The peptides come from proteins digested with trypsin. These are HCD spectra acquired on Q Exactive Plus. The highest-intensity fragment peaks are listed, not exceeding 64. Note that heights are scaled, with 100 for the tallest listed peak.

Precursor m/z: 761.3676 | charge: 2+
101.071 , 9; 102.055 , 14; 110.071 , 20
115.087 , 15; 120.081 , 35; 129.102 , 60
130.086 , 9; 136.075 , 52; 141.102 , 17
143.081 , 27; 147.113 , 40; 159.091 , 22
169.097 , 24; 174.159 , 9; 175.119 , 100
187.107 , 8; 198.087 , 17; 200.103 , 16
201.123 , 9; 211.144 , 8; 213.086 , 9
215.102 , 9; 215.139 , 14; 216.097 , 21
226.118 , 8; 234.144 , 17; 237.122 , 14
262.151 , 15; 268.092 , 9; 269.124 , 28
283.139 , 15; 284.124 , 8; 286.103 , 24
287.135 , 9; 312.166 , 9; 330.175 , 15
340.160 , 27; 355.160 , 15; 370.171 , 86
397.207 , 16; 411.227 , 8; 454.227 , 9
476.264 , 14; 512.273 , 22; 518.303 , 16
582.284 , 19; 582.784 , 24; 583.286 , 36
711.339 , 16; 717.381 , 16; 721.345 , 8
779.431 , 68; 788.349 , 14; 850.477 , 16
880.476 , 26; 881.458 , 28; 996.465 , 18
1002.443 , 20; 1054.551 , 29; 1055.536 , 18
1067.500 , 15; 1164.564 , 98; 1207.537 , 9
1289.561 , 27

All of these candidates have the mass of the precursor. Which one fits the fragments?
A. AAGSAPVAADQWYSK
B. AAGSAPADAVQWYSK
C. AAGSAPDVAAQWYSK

B, peptide AAGSAPADAVQWYSK. Compare the matched b and y ions: 11 for A, 13 for B and 11 for C.

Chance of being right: 99%
Identified fragments: imm Q (101.071), a2 (115.087), y1-H2O (129.102), y1-NH3 (130.086), imm Y (136.075), b2 (143.081), y1 (147.113), imm W (159.091), internal AGS-H2O (198.087), b3 (200.103), internal AGS (216.097), y2 (234.144), b4-H2O (269.124), internal PAD (284.124), b4 (287.135), b5-H2O (340.160), internal APAD (355.160), y3 (397.207), internal PADAV (454.227), internal PADAVQ (582.284), y10++ (582.784), y4 (583.286), y5 (711.339), y7 (881.458), y8 (996.465), y9 (1067.500), y10 (1164.564)